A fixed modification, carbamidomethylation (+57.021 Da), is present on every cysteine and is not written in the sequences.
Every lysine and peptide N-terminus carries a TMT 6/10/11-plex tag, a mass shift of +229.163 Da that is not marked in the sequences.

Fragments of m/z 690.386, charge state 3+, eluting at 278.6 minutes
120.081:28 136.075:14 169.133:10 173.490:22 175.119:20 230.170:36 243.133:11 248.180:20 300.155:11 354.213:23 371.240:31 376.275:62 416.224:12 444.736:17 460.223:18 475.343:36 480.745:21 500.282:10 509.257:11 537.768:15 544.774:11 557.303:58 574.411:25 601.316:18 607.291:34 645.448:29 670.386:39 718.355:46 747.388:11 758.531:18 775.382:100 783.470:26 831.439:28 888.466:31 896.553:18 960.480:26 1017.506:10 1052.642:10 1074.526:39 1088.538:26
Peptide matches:
#1 N[Deamidated]DFPAIEGVLLLGEPVR	98%
PTMs: deamidation on N1
Elemental formula: C92[13C]4H154N21[15N]O28
Theoretical neutral mass: 2068.1407 Da
Fragment assignments: 120.081 [imm F]; 175.119 [y1]; 230.170 [intact tag]; 243.133 [internal IE]; 300.155 [internal IEG]; 354.213 [y3-NH3]; 371.240 [y3]; 460.223 [b2]; 500.282 [y4]; 557.303 [y5]; 607.291 [b3]; 670.386 [y6]; 747.388 [a5]; 775.382 [b5]; 783.470 [y7]; 888.466 [b6]; 896.553 [y8]; 1017.506 [b7]; 1052.642 [y10]; 1074.526 [b8]

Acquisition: The biological material was derived from Sus scrofa domesticus. Protein digestion was performed with trypsin. Fragmentation: HCD; instrument: Orbitrap Fusion.